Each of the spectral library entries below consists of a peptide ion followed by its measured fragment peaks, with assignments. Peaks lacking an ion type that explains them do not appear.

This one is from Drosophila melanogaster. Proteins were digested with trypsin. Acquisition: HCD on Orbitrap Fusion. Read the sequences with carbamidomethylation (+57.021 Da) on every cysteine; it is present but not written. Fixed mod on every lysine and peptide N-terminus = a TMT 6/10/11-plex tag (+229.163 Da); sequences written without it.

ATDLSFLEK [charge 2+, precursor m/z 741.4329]
230.170=100 intact tag
517.282=32 b3
376.275=29 y1
864.470=21 b6
505.317=17 y2
717.397=16 b5
618.402=15 y3
1106.595=13 b8
977.553=12 b7
852.503=11 y5
301.207=10 b1
965.587=10 y6
630.365=9 b4
273.212=8 a1
765.471=8 y4
732.429=7 parent-H2O 2+
Match probability: 0.99

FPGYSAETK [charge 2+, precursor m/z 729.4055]
230.170=100 intact tag
1081.571=60 y8
377.238=39 b1
349.243=36 a1
477.323=19 y2
764.434=15 y5
376.275=14 y1
984.519=11 y7
677.402=10 y4
606.365=10 y3
155.081=7 int PG
981.487=6 b7
1063.561=5 y8-H2O
666.380=5 a4
136.075=5 Imm-Y
694.375=5 b4
781.407=4 b5
531.312=4 b3
318.144=4 int PGY
605.255=3 int PGYSAE
405.176=3 int PGYS
Match probability: 0.99

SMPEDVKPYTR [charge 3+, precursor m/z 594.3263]
230.169=100 intact tag
496.807=52 y6 2+
789.364=45 b5
667.369=32 y9 2+
175.119=31 y1
448.243=29 b2
317.201=21 b1
623.347=21 b7 2+
536.281=20 y4
136.075=19 Imm-Y
420.248=13 a2
519.254=12 y4-NH3
112.087=10 Imm-R-NH3
457.332=9 int VK
261.122=9 int PY
233.128=7 int PY-CO
Match probability: 0.99